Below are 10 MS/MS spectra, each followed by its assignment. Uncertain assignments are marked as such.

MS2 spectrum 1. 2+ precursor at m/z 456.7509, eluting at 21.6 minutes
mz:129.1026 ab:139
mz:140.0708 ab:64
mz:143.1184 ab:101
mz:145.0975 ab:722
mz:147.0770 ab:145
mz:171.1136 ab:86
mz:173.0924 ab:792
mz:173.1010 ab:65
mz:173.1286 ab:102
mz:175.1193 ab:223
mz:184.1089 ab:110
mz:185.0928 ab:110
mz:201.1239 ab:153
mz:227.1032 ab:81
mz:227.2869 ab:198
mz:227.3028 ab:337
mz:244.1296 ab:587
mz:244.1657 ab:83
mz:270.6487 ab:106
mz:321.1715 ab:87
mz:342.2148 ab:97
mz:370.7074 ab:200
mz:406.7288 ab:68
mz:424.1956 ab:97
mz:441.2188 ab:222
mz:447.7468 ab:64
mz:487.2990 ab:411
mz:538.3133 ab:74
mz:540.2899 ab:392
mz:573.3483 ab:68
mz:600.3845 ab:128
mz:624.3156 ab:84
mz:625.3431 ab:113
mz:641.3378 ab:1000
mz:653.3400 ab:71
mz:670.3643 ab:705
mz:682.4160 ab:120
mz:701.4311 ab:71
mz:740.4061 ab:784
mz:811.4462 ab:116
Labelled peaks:
ion	m/z
y_1+	175.12
y_3+	441.22
y_4+	540.29
y_4++	270.65
y_5+	641.34
y_5++	321.17
y_6+	740.41
y_6++	370.71
y_7+	811.45
b_2+	173.09
y_3-NH3+	424.20
y_5-NH3+	624.32
a_2+	145.10
a_3+	244.17
precursor-H2O++	447.75
internal AV-CO	143.12
internal AV	171.11
internal VT-CO	173.13
internal VT	201.12
Likeliest peptide: TAVTVHER [90%]
PTMs: none | Mass error: +5.2 ppm | Matched intensity: 59% | Observed mass: 911.487 Da

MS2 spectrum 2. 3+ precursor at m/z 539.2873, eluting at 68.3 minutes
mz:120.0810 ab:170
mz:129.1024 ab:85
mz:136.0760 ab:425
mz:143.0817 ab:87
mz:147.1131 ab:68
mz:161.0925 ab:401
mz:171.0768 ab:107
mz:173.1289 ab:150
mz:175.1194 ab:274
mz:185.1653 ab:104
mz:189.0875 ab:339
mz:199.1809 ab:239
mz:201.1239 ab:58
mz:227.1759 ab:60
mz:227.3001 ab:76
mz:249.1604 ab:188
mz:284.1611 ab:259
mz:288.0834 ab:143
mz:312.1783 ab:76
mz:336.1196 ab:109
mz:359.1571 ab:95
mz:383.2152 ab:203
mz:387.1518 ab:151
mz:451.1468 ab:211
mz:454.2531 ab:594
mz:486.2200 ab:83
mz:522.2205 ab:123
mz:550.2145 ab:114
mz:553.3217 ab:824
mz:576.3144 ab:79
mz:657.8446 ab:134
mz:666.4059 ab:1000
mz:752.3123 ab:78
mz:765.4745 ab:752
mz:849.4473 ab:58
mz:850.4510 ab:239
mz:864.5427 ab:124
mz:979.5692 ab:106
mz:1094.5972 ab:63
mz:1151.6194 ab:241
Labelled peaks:
ion	m/z
y_1+	175.12
y_2+	312.18
y_3+	383.22
y_4+	454.25
y_5+	553.32
y_6+	666.41
y_7+	765.47
y_8+	864.54
y_9+	979.57
y_10+	1094.60
y_11+	1151.62
y_11++	576.31
y_12++	657.84
b_2+	189.09
b_7+	752.31
b_2-H2O+	171.08
b_3-H2O+	284.16
a_2+	161.09
internal AA	143.08
internal SL-CO	173.13
internal SL	201.12
internal GDD	288.08
internal YGD	336.12
internal GDDV	387.15
internal YGDD	451.15
Imm-Y	136.08
Likeliest peptide: TSLYGDDVVIVAAHR [99%]
PTMs: none | Mass error: +2.2 ppm | Matched intensity: 80% | Protein: 3-ketoacyl-CoA thiolase 2, peroxisomal (PED1, Q56WD9) | Observed mass: 1614.840 Da

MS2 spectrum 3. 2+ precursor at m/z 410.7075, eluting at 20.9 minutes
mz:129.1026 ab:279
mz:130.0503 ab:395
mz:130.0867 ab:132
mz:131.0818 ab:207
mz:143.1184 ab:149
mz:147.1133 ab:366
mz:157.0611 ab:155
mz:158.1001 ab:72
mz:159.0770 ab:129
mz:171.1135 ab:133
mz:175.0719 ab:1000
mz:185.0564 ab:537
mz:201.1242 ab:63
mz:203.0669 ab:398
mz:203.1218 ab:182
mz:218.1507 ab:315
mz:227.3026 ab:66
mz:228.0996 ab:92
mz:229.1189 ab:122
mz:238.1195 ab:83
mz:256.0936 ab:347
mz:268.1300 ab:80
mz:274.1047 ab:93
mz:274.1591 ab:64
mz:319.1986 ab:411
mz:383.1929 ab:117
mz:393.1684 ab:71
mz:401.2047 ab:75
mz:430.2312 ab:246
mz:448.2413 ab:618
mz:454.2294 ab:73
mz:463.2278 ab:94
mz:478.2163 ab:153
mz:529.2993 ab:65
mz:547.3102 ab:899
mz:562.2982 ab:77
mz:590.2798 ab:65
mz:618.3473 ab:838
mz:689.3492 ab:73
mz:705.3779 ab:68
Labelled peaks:
ion	m/z
y_1+	147.11
y_2+	218.15
y_3+	319.20
y_4+	448.24
y_5+	547.31
y_5++	274.16
y_6+	618.35
y_7+	705.38
b_2+	203.07
b_3+	274.10
y_1-H2O+	129.10
y_1-NH3+	130.09
y_2-NH3+	201.12
y_4-H2O+	430.23
y_5-H2O+	529.30
b_2-H2O+	185.06
b_3-H2O+	256.09
a_2+	175.07
internal SA-CO	131.08
internal AV-CO	143.12
internal SA	159.08
internal AV	171.11
internal VE	229.12
internal AVET	401.20
Likeliest peptide: DSAVETAK [99%]
PTMs: none | Mass error: +3.7 ppm | Matched intensity: 80% | Observed mass: 819.400 Da

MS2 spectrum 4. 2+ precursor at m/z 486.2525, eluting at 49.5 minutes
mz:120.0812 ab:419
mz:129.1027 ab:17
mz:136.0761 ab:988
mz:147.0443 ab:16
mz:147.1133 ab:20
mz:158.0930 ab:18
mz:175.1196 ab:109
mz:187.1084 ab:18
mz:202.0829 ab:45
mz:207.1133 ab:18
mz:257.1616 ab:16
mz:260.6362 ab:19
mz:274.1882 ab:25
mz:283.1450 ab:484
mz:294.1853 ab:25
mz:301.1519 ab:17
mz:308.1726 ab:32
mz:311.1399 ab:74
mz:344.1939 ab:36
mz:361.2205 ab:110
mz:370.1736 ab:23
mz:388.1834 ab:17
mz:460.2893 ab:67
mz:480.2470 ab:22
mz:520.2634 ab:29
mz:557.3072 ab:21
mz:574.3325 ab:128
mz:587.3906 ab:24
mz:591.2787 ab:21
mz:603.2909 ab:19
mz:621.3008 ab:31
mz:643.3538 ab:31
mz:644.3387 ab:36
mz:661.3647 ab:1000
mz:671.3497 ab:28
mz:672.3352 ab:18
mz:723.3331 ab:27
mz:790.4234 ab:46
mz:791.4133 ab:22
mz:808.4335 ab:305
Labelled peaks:
ion	m/z
y_1+	175.12
y_2+	274.19
y_3+	361.22
y_4+	460.29
y_5+	574.33
y_6+	661.36
y_7+	808.43
b_2+	311.14
y_1-NH3+	158.09
y_2-NH3+	257.16
y_3-NH3+	344.19
y_5-NH3+	557.31
y_6-H2O+	643.35
y_6-NH3+	644.34
y_7-H2O+	790.42
y_7-NH3+	791.41
a_2+	283.15
a_3+	370.17
internal VS	187.11
internal SN	202.08
internal SNV	301.15
internal SNVS	388.18
Imm-F	120.08
Imm-Y	136.08
Likeliest peptide: YFSNVSVR [99%]
PTMs: none | Mass error: +3.3 ppm | Matched intensity: 92% | Observed mass: 970.490 Da

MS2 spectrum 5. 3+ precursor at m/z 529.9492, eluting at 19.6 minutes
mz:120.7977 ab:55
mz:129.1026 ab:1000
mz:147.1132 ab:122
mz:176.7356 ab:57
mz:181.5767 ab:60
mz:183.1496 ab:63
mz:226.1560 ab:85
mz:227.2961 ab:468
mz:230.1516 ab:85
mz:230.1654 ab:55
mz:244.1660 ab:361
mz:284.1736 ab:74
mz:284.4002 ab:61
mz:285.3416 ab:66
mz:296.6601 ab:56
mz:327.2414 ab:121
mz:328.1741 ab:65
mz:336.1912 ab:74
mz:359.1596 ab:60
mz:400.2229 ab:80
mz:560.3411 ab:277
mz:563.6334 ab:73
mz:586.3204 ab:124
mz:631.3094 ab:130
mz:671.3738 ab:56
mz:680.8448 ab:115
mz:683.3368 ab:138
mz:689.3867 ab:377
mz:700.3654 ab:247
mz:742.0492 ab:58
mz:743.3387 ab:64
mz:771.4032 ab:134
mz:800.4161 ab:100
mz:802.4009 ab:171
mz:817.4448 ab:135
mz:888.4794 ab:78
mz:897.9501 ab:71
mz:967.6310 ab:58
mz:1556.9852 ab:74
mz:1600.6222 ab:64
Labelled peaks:
ion	m/z
y_1+	147.11
y_2+	244.17
y_5+	560.34
y_6+	689.39
y_7+	817.44
y_8+	888.48
y_12++	631.31
y_13++	680.84
b_3+	327.24
b_6+	586.32
b_7+	700.37
b_8+	771.40
y_1-H2O+	129.10
y_2-H2O+	226.16
y_6-H2O+	671.37
y_6-H2O++	336.19
y_7-NH3+	800.42
y_7-H2O++	400.22
b_7-NH3+	683.34
internal TK	230.15
internal VGSD	359.16
Likeliest peptide: KVVGSDNAQESTKPK [99%]
PTMs: none | Mass error: -0.4 ppm | Matched intensity: 69% | Observed mass: 1586.826 Da

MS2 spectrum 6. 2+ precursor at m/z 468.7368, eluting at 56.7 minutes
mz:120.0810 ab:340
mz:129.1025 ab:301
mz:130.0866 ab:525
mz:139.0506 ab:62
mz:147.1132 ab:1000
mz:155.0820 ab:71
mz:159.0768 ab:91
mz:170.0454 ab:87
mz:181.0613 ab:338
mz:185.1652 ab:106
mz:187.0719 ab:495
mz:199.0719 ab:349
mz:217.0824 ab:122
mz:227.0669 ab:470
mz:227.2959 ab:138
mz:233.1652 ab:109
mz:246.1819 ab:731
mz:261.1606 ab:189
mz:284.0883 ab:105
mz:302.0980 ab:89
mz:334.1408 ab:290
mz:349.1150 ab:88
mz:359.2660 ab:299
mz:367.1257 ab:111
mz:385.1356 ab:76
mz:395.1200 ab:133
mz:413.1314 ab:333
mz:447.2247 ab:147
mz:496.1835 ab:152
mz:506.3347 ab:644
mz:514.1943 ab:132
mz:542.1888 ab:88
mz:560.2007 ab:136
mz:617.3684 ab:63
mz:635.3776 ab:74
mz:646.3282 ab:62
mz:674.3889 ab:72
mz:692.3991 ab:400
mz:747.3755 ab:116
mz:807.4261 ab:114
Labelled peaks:
ion	m/z
y_1+	147.11
y_2+	246.18
y_3+	359.27
y_4+	506.33
y_5+	635.38
y_6+	692.40
y_7+	807.43
b_3+	302.10
y_1-H2O+	129.10
y_1-NH3+	130.09
y_5-H2O+	617.37
y_6-H2O+	674.39
b_2-H2O+	227.07
b_3-H2O+	284.09
b_4-H2O+	413.13
b_5-H2O+	560.20
a_2+	217.08
internal GE-CO	159.08
internal GE	187.07
internal FL-CO	233.17
internal FL	261.16
internal GEF	334.14
internal GEFL	447.22
Imm-F	120.08
Likeliest peptide: EDGEFLVK [99%]
PTMs: none | Mass error: -1.0 ppm | Matched intensity: 77% | Observed mass: 935.459 Da

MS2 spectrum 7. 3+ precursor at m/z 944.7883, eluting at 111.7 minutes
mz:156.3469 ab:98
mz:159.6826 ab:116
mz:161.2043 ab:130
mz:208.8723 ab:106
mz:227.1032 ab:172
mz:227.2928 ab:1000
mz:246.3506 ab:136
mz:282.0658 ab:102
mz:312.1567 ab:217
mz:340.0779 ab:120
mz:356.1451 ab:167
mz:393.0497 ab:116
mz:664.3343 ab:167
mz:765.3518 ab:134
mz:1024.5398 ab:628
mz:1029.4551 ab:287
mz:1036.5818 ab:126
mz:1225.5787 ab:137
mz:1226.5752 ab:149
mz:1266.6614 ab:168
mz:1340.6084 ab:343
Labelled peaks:
ion	m/z
y_8+	1024.54
y_10+	1266.66
b_6+	664.33
b_9+	1029.46
b_11+	1225.58
b_12+	1340.61
b_2-NH3+	227.10
internal DPV	312.16
internal PEE	356.15
internal PDYFEI	765.35
b_11+ isotope	1226.58
Likeliest peptide: KDTYGVYSDPVDPEELPDYFEIIK [90%]
PTMs: none | Mass error: +0.1 ppm | Matched intensity: 56% | Observed mass: 2831.343 Da

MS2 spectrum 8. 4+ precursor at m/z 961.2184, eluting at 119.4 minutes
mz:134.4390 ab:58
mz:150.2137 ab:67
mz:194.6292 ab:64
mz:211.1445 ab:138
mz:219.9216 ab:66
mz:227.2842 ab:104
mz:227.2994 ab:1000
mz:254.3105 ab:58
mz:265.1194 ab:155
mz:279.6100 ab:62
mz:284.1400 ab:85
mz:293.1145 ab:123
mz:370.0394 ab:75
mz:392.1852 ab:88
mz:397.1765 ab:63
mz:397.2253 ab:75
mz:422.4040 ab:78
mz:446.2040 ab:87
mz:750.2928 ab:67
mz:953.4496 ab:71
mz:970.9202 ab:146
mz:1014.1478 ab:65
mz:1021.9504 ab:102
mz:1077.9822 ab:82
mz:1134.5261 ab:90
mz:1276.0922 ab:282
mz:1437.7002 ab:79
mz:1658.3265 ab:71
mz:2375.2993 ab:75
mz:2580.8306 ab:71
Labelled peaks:
ion	m/z
y_8+	953.45
y_17++	970.92
y_19++	1077.98
y_20++	1134.53
y_22++	1276.09
y_25++	1437.70
b_2+	293.11
b_3+	392.19
a_2+	265.12
internal LPW	397.23
Likeliest peptide: EYVVGGISYPLLPWLITPHDSDHPSDSMVAFNER [60%]
Observed mass: 3840.844 Da

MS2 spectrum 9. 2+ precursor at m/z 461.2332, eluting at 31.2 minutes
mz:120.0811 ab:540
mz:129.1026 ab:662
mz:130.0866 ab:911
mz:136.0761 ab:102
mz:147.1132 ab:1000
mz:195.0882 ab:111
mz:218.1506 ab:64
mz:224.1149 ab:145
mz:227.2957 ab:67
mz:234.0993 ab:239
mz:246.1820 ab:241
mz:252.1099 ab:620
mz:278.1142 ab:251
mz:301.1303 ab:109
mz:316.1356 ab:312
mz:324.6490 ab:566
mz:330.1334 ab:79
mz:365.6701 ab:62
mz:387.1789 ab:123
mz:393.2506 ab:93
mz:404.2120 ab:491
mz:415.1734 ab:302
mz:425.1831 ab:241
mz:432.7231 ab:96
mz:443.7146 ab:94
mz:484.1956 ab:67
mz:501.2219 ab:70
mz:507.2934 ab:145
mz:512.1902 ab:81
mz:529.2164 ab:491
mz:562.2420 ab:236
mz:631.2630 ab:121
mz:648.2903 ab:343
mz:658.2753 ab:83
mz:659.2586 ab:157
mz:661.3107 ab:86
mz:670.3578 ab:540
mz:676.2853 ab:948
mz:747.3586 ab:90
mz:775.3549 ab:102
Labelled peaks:
ion	m/z
y_1+	147.11
y_2+	246.18
y_3+	393.25
y_4+	507.29
y_5+	670.36
y_6++	404.21
y_7++	432.72
b_3+	252.11
b_4+	415.17
b_5+	529.22
b_6+	676.29
b_7+	775.35
y_1-H2O+	129.10
y_1-NH3+	130.09
b_3-H2O+	234.10
b_5-NH3+	512.19
b_6-H2O+	658.28
b_6-NH3+	659.26
b_6-NH3++	330.13
a_3+	224.11
a_4+	387.18
a_5+	501.22
a_6+	648.29
a_7+	747.36
internal GH	195.09
internal YN	278.11
internal HY	301.13
internal YNF	425.18
internal HYNF	562.24
Imm-F	120.08
Imm-Y	136.08
Likeliest peptide: GGHYNFVK [99%]
PTMs: none | Mass error: +1.5 ppm | Matched intensity: 87% | Observed mass: 920.452 Da

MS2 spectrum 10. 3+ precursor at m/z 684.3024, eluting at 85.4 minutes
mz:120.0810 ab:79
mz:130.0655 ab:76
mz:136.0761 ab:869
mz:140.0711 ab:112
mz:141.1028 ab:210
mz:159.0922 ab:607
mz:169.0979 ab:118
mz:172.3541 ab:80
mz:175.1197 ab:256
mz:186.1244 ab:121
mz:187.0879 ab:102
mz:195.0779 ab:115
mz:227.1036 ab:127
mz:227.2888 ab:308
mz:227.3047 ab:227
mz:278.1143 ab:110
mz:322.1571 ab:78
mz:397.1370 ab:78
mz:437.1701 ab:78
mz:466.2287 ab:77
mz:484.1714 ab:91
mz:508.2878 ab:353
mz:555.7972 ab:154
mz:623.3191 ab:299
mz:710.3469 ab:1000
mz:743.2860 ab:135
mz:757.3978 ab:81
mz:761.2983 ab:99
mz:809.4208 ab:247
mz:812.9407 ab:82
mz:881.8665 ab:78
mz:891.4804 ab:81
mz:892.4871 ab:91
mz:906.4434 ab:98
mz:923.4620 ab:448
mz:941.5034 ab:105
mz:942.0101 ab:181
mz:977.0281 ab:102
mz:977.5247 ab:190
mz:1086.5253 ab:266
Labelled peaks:
ion	m/z
y_1+	175.12
y_4+	508.29
y_5+	623.32
y_6+	710.35
y_7+	809.42
y_8+	923.46
y_9+	1086.53
y_8-NH3+	906.44
b_8-H2O+	761.30
internal YN	278.11
internal SDAY	437.17
Imm-Y	136.08
Imm-W	159.09
Likeliest peptide: ETDSSSTAWYNVSDAYVR [90%]
PTMs: none | Mass error: -3.0 ppm | Matched intensity: 59% | Observed mass: 2049.885 Da

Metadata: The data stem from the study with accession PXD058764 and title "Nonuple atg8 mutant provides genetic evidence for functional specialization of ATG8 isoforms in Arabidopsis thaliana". Species of origin: Arabidopsis thaliana. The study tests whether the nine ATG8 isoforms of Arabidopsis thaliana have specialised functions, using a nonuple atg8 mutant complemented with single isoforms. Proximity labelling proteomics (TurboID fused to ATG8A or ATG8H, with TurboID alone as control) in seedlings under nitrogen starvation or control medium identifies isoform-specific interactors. Experimental condition: strain: Col-0; material: seedlings, 7-day-old; extract: streptavidin pull-down of biotinylated proteins, on-bead trypsin digest. Digestion enzyme: trypsin. Instrument: Orbitrap Exploris 480; fragmentation: HCD.